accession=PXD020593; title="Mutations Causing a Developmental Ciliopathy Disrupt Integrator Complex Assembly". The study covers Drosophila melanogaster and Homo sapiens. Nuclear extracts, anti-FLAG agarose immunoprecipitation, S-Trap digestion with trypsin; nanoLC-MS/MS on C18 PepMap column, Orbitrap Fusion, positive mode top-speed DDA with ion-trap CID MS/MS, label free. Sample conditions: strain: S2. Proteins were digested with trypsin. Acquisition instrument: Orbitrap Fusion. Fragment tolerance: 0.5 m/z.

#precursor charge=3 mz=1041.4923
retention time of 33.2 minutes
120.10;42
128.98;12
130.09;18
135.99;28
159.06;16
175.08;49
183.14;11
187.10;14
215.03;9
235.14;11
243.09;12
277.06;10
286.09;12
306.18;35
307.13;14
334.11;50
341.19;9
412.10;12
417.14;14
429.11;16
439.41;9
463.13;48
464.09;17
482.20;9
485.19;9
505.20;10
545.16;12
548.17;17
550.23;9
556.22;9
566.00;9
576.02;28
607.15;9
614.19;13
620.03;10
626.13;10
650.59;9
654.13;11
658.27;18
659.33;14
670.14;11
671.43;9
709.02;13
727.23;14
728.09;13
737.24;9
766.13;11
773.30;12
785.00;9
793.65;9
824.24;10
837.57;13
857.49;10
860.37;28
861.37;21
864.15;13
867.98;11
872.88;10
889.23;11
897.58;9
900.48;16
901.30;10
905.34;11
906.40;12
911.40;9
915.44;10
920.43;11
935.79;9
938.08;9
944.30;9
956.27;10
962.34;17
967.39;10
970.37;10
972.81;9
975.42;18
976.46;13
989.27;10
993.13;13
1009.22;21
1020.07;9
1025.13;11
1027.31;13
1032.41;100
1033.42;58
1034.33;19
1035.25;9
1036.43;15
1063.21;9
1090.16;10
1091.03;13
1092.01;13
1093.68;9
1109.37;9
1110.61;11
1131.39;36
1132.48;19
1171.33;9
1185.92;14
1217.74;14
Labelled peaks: 120.10 imm(F); 135.99 imm(Y); 159.06 imm(W); 175.08 y1; 286.09 y2-H2O; 306.18 a2; 334.11 b2; 417.14 y3; 463.13 b3; 464.09 b3 M+1; 545.16 y4; 658.27 y5; 773.30 y6; 860.37 y7; 905.34 b7; 975.42 y8; 1032.41 y9; 1033.42 y9 M+1; 1109.37 y20++; 1131.39 y10; 1132.48 y10 M+1; 1217.74 y22++
Proposed peptides:
1) FWEIISEEHGIDSN[+0.9840]GIYVGDSDLQLER: 85%
Modified residues: deamidation on N14; Elemental formula: C138H204N34O49; Theoretical neutral mass: 3121.4516 Da; Precursor mass error: +1.1 ppm; Intensity explained: 41%; Cleavages seen: 13 of 26; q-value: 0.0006; Taxon: Drosophila melanogaster; Observed mass: 3121.455 Da